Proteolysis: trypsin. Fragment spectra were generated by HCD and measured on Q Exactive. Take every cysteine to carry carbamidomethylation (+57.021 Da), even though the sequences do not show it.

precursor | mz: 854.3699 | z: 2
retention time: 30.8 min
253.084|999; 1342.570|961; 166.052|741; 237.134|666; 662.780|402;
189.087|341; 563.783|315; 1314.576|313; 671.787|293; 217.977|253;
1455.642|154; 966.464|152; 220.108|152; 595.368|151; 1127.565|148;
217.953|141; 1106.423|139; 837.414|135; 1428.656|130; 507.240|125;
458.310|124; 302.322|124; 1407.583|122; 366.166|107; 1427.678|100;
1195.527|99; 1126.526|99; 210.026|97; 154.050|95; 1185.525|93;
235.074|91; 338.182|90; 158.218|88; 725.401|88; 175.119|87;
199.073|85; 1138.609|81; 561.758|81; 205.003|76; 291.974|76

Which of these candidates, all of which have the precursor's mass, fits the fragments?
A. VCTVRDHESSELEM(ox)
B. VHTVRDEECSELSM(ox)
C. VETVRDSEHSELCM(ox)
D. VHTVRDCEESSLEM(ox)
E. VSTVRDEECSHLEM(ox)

VHTVRDEECSELSM(ox) (B). b and y ions matched in the spectrum: 1 for A, 10 for B, 1 for C, 3 for D and 1 for E.

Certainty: firm
Fragment annotation:
| m/z | ion |
|---|---|
| 166.052 | y1 |
| 189.087 | y2-CH4SO |
| 235.074 | y2-H2O |
| 237.134 | b2 |
| 253.084 | y2 |
| 338.182 | b3 |
| 366.166 | y3 |
| 662.780 | b11-H2O++ |
| 671.787 | b11++ |
| 837.414 | b7 |
| 966.464 | b8 |
| 1195.527 | b10-H2O |
| 1314.576 | a11 |
| 1342.570 | b11 |
| 1455.642 | b12 |